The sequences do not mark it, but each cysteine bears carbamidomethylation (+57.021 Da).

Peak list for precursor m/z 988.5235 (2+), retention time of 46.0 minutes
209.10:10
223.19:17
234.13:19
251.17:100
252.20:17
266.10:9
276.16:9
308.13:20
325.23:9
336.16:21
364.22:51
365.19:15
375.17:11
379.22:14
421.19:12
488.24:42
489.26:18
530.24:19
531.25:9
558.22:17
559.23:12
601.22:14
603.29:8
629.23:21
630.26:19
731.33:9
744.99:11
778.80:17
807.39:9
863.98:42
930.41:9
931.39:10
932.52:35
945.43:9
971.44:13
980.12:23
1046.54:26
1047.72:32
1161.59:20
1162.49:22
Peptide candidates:
- LHLGHAWDTTLQDIVTR [confident, 99%]
Elemental formula: C88H138N26O26
Monoisotopic mass: 1975.0276 Da
Error: +2.5 ppm
Bond coverage: 13 of 16
Assigned peaks:
223.19 → a2
234.13 → b2-NH3
251.17 → b2
276.16 → y2
336.16 → a3
364.22 → b3
365.19 → b3 iso1
375.17 → y3
421.19 → b4
488.24 → y4
489.26 → y4 iso1
530.24 → a5
558.22 → b5
601.22 → a6
603.29 → y5
629.23 → b6
731.33 → y6
744.99 → b13²⁺
807.39 → y14²⁺
930.41 → b8
945.43 → y8
1046.54 → y9
1161.59 → y10

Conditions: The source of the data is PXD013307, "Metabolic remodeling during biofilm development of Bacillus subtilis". Sampled organism(s): Bacillus subtilis subsp. subtilis NCIB 3610 = ATCC 6051 = DSM 10. Experimental condition: strain: NCIB 3610; material: pellicle biofilm cells; time: 32 h. Protease for the digest: trypsin. MS/MS fragmentation: HCD. Fragment m/z values are accurate only to about 0.5.